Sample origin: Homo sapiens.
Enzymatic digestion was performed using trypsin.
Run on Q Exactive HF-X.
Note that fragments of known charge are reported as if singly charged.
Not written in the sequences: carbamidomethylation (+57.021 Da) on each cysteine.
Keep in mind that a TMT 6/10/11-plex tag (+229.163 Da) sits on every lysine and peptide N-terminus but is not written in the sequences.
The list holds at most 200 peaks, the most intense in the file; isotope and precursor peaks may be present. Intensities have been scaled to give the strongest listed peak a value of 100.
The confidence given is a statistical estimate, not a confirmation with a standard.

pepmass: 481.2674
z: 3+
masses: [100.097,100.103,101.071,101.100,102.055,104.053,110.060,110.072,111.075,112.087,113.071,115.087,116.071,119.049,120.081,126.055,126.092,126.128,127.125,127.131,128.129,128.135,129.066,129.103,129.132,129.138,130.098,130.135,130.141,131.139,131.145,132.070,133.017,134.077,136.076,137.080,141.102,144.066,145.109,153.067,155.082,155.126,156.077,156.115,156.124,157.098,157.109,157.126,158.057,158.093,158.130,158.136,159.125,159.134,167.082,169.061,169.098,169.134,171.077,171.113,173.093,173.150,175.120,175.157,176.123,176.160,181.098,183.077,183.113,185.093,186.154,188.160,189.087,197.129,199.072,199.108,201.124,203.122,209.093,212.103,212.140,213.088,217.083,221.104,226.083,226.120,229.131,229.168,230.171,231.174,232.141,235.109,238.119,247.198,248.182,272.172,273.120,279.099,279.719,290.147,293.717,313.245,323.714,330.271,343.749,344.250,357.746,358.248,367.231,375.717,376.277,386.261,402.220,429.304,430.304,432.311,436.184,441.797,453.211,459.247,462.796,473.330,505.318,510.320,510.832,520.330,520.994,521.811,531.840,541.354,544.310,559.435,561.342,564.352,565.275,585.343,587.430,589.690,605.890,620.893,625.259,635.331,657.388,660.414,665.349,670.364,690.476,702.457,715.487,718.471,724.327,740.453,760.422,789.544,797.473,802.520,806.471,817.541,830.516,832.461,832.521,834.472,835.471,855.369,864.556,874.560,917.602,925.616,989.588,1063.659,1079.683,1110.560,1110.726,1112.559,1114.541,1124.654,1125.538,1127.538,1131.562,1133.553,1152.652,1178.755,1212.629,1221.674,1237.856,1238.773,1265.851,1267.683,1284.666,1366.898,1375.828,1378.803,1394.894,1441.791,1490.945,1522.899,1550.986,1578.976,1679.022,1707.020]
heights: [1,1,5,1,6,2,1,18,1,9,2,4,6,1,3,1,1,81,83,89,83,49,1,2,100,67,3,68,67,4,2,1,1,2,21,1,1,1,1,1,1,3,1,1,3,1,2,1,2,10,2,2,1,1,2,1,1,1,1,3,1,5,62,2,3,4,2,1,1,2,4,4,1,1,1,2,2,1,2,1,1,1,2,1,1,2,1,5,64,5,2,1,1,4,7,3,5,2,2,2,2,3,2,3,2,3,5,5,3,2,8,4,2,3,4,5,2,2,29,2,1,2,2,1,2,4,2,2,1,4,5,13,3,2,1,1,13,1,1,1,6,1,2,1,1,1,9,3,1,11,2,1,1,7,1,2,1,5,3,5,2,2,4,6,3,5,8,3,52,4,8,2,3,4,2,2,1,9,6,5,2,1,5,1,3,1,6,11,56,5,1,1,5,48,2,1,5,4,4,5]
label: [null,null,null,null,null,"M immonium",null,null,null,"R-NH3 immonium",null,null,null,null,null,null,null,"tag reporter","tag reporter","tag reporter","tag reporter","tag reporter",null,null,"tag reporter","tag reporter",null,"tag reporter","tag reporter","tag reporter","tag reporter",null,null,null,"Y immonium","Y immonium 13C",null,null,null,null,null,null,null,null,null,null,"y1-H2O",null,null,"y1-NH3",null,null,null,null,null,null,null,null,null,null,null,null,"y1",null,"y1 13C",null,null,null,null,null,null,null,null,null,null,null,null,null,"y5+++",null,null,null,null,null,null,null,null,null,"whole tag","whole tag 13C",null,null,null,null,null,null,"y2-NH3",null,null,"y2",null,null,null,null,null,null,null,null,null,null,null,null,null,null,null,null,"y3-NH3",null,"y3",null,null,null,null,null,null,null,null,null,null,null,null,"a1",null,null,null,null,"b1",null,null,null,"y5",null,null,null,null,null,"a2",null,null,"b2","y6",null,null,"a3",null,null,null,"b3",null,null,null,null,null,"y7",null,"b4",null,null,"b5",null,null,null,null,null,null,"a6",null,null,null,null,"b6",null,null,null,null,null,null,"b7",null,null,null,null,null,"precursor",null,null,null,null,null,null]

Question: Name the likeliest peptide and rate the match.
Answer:
1. KMVGDYDR 0.99